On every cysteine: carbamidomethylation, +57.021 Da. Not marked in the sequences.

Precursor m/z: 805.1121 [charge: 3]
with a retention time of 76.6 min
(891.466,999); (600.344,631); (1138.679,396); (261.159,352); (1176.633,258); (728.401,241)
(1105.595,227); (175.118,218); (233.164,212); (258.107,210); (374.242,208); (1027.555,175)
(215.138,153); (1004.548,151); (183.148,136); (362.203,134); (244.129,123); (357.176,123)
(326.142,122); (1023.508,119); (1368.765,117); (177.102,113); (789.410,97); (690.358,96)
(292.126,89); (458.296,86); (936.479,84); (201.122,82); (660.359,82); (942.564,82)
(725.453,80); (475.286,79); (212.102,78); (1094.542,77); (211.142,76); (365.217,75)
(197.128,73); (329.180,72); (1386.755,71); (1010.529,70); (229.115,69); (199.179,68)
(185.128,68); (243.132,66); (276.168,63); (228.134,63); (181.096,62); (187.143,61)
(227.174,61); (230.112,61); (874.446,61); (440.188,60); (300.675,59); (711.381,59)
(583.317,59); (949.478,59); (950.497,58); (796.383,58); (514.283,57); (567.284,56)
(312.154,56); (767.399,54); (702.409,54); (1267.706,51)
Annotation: 891.466 (y8), 600.344 (y6), 261.159 (b2), 1176.633 (y11), 728.401 (y7), 1105.595 (y10), 175.118 (y1), 233.164 (a2), 374.242 (b3), 1027.555 (b9), 215.138 (int(LT)), 1004.548 (y9), 183.148 (int(PL-CO)), 326.142 (int(NPN)), 1368.765 (y13-H2O), 292.126 (int(YQ)), 212.102 (int(NP)), 211.142 (int(PL)), 197.128 (int(LT-H2O)), 329.180 (int(LTN)), 1386.755 (y13), 1010.529 (b9-NH3), 199.179 (int(LL-CO)), 185.128 (int(LA)), 187.143 (int(LT-CO)), 227.174 (int(LL)), 874.446 (y8-NH3), 440.188 (int(NPNN)), 300.675 (y6 2+), 711.381 (y7-NH3), 583.317 (y6-NH3), 702.409 (b6)
Putative peptide: FLLLTNPNNPLATIYQPSAVAR, 0.99
Elemental formula: C111H177N29O31 | Calculated monoisotopic mass: 2412.3165 Da | Precursor error: -0.9 ppm | Matched intensity: 64% | Cleavages seen: 11 of 21 | Source protein: Aminotransferase class I/classII large domain-containing protein (PTTT1_LOCUS3569, A0A8J9SN13) | Position in protein: 7-28 | Protein's organism: Phaeodactylum tricornutum | Neutral mass: 2412.314 Da

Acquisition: The sample was prepared from Phaeodactylum tricornutum. The sample: material: cells. The protease used was trypsin. Instrument: Q Exactive Plus.